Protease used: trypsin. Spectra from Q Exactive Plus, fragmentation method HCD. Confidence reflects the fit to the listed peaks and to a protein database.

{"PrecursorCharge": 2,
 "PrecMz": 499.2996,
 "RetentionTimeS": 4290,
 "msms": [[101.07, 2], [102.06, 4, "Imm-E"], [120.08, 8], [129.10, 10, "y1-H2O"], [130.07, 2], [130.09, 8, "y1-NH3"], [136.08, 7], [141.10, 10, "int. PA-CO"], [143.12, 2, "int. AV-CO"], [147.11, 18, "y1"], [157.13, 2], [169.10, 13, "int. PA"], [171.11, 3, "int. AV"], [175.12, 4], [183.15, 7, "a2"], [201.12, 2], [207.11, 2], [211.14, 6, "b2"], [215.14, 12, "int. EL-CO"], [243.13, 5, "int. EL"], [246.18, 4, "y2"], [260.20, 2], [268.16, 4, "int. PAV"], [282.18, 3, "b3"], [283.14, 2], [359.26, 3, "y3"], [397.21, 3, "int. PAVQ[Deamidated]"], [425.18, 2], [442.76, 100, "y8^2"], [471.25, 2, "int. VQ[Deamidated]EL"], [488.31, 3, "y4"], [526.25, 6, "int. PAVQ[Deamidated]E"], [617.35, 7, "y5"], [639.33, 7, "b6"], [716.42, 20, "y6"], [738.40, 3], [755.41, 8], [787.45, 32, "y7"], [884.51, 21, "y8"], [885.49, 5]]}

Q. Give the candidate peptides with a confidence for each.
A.
#1 IPAVQ[Deamidated]ELVK, almost certain